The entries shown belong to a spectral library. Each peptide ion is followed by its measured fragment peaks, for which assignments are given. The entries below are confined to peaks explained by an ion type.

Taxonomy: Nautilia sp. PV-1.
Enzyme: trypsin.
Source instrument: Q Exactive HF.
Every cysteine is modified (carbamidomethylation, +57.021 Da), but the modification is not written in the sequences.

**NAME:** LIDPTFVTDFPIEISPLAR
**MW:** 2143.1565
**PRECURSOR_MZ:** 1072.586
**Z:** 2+
mass	Intensity	Ion
120.080	8.8	imm. F
175.118	6.1	y1
199.107	7.5	internal-PT
199.180	9.5	a2
296.123	8.5	internal-DPT-H2O
314.133	11.9	internal-DPT
328.164	10.5	internal-PTF-H2O
340.185	10.6	internal-PIE
342.200	10.9	b3
346.175	28.1	internal-PTF
439.252	9.8	b4
445.243	9.9	internal-PTFV
461.201	8.8	internal-DPTF
543.322	23.4	y5
656.405	10.7	y6
687.369	8.1	b6
785.448	6.3	y7
786.434	9.4	b7
995.585	100.0	y9
1142.654	49.6	y10
1257.675	31.2	y11
1358.726	96.2	y12
1457.795	48.9	y13
1604.863	12.2	y14
Reliability: almost certain

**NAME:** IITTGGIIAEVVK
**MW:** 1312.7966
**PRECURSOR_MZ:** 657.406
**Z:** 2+
mass	Intensity	Ion
129.102	4.5	y1-H2O
130.086	9.1	y1-NH3
147.112	9.3	y1
175.107	9.7	internal-TT-CO
185.092	8.4	internal-TT-H2O
187.144	3.6	internal-IT-CO
199.180	100.0	a2
203.102	7.6	internal-TT
215.139	7.6	internal-IT
227.175	42.5	b2
246.180	7.4	y2
310.211	4.8	b3-H2O
314.170	3.6	internal-IAE
317.145	3.2	internal-TTGG
328.222	6.7	b3
345.249	6.7	y3
411.259	3.5	b4-H2O
474.292	8.3	y4
525.301	4.8	b6-H2O
543.311	4.5	b6
545.328	16.6	y5
771.495	5.5	y7
828.518	14.3	y8
885.538	42.2	y9
986.586	27.1	y10
1087.633	78.1	y11
1200.722	4.9	y12
Reliability: almost certain